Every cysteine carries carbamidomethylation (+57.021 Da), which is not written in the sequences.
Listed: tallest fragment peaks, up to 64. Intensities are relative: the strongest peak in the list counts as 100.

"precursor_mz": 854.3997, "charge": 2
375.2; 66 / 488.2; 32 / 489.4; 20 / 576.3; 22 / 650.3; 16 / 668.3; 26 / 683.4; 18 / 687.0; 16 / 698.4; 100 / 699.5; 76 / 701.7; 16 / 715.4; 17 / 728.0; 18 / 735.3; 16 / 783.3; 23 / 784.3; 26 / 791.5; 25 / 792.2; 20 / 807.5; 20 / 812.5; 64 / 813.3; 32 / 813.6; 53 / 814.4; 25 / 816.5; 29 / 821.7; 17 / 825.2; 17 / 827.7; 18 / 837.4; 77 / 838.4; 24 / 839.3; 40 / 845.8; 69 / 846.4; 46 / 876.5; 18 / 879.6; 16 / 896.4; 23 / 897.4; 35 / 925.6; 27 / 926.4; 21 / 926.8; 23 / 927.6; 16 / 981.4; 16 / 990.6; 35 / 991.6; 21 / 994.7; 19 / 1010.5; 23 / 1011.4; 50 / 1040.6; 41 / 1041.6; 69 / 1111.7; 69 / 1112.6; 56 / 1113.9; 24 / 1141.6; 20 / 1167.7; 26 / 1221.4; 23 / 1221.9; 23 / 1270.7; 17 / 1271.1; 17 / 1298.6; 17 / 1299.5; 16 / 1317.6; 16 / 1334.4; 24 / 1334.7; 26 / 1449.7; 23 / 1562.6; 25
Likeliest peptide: YDCSAADINPIGGINK
Posterior probability: 99%
Molecular formula: C72H114N20O26S
Monoisotopic mass: 1706.7934 Da
Matched intensity: 32%
Organism: Prymnesium parvum
Order taken from the database: Y1-D2, C3-A5, P10-I11, I14-K16
Fragment annotation: y5 (488.2), y7 (698.4), y8 (812.5), y9 (925.6), y10 (1040.6), y11 (1111.7), y14++ (715.4), b6 (668.3), b7 (783.3), b8 (896.4), b9 (1010.5), b13 (1334.7), b6-H2O (650.3), b13-NH3 (1317.6), precursor-H2O++ (845.8), y11 isotope (1112.6)

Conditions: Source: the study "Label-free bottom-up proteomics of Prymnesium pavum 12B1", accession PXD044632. The specimen is from Prymnesium parvum. Proteins were digested with trypsin. Tandem mass spectra were obtained on Orbitrap Fusion by means of CID fragmentation. Fragment tolerance: 0.5 m/z.